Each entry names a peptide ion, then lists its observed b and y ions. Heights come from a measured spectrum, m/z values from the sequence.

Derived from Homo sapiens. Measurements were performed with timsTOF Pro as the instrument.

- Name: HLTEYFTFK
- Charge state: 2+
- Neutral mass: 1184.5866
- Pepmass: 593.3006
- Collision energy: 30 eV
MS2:
[251.150, 27] (b2)
[294.181, 19] (y2)
[395.229, 64] (y3)
[542.297, 50] (y4)
[644.304, 25] (b5)
[705.361, 90] (y5)
[791.372, 8] (b6)
[834.403, 26] (y6)
[892.420, 44] (b7)
[935.451, 100] (y7)
[1039.488, 43] (b8)
[1048.535, 16] (y8)

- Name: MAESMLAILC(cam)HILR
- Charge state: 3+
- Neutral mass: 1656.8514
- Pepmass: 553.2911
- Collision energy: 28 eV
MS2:
[406.234, 27] (y6^2)
[498.295, 36] (y8^2)
[554.837, 48] (y9^2)
[663.873, 8] (y11^2)
[698.377, 18] (y5)
[811.461, 54] (y6)
[924.545, 10] (y7)
[995.582, 100] (y8)
[1108.666, 30] (y9)
[1239.706, 9] (y10)
[1326.738, 17] (y11)

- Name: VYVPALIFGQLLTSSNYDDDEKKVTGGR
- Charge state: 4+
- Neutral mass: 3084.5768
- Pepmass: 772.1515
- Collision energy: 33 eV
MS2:
[263.139, 70] (b2)
[362.207, 45] (b3)
[390.210, 35] (y4)
[489.278, 90] (y5)
[610.299, 25] (y11^2)
[643.381, 41] (b6)
[748.852, 69] (y13^2)
[792.368, 30] (y14^2)
[835.884, 32] (y15^2)
[886.408, 76] (y16^2)
[942.950, 73] (y17^2)
[999.492, 36] (y18^2)
[1063.522, 100] (y19^2)
[1092.032, 77] (y20^2)
[1165.567, 43] (y21^2)
[1278.651, 34] (y23^2)

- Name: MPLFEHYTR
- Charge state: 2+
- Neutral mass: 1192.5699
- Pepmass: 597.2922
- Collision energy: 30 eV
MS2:
[342.185, 100] (b3)
[439.230, 75] (y3)
[489.253, 50] (b4)
[576.289, 64] (y4)
[618.296, 32] (b5)
[705.331, 81] (y5)
[755.354, 43] (b6)
[852.400, 45] (y6)
[918.418, 11] (b7)
[965.484, 60] (y7)
[1062.537, 80] (y8)

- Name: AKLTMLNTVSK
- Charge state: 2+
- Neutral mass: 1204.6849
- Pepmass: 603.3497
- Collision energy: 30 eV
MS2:
[234.145, 43] (y2)
[313.223, 25] (b3)
[333.213, 100] (y3)
[414.271, 27] (b4)
[545.312, 43] (b5)
[548.304, 58] (y5)
[658.396, 10] (b6)
[661.388, 76] (y6)
[792.428, 27] (y7)
[893.476, 81] (y8)
[1006.560, 29] (y9)

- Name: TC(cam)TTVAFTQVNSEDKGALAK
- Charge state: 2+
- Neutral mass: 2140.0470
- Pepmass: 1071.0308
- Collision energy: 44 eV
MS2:
[262.086, 100] (b2)
[331.234, 78] (y3)
[587.388, 37] (y6)
[634.286, 92] (b6)
[781.355, 45] (b7)
[1032.532, 51] (y10)
[1109.530, 49] (b10)
[1131.600, 94] (y11)
[1310.604, 35] (b12)
[1360.707, 76] (y13)
[1507.775, 47] (y14)
[1554.674, 75] (b14)
[1578.812, 39] (y15)
[1677.881, 18] (y16)

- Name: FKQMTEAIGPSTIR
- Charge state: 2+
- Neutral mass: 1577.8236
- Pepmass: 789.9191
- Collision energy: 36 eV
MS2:
[276.171, 57] (b2)
[404.229, 48] (b3)
[476.283, 100] (y4)
[535.270, 68] (b4)
[573.336, 42] (y5)
[630.357, 73] (y6)
[636.317, 92] (b5)
[743.441, 34] (y7)
[765.360, 43] (b6)
[814.478, 41] (y8)
[836.397, 63] (b7)
[943.521, 71] (y9)
[949.481, 46] (b8)
[1006.503, 10] (b9)
[1044.568, 11] (y10)
[1175.609, 53] (y11)
[1190.587, 10] (b11)
[1303.667, 68] (y12)

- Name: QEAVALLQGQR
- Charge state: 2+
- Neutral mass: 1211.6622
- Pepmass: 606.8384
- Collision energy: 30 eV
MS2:
[258.108, 100] (b2)
[329.146, 78] (b3)
[360.199, 10] (y3)
[428.214, 45] (b4)
[488.258, 48] (y4)
[499.251, 40] (b5)
[601.342, 91] (y5)
[612.335, 32] (b6)
[714.426, 60] (y6)
[785.463, 77] (y7)
[884.531, 84] (y8)
[955.568, 67] (y9)
[1084.611, 16] (y10)

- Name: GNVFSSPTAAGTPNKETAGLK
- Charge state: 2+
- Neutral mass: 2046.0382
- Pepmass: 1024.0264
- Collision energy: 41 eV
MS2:
[260.197, 44] (y2)
[592.273, 48] (b6)
[790.373, 30] (b8)
[932.447, 79] (b10)
[957.536, 16] (y9)
[1058.584, 100] (y10)
[1090.516, 70] (b12)
[1115.605, 14] (y11)
[1186.643, 56] (y12)
[1257.680, 67] (y13)
[1455.780, 46] (y15)

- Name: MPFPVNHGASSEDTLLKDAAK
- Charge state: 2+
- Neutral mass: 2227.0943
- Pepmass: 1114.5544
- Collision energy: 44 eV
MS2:
[859.525, 100] (y8)
[951.451, 45] (b9)
[1369.584, 43] (b13)
[1405.717, 39] (y14)
[1470.632, 23] (b14)

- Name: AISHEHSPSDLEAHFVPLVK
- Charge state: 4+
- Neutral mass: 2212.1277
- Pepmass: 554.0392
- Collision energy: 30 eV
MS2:
[420.261, 91] (y7^2)
[456.318, 54] (y4)
[531.236, 100] (b10^2)
[538.262, 44] (b5)
[555.386, 52] (y5)
[576.842, 79] (y10^2)
[587.778, 69] (b11^2)
[652.299, 25] (b12^2)
[677.872, 61] (y12^2)
[702.455, 79] (y6)
[756.347, 57] (b14^2)
[769.914, 45] (y14^2)

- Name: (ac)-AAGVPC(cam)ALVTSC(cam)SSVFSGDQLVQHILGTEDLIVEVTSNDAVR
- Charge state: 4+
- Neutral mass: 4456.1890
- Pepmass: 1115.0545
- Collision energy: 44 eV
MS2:
[242.114, 100] (b3)
[341.182, 34] (b4)
[495.746, 54] (y9^2)
[574.294, 90] (y5)
[661.326, 34] (y6)
[762.374, 45] (y7)
[881.455, 16] (b9)
[990.485, 39] (y9)
[1041.047, 58] (y19^2)
[1089.553, 42] (y10)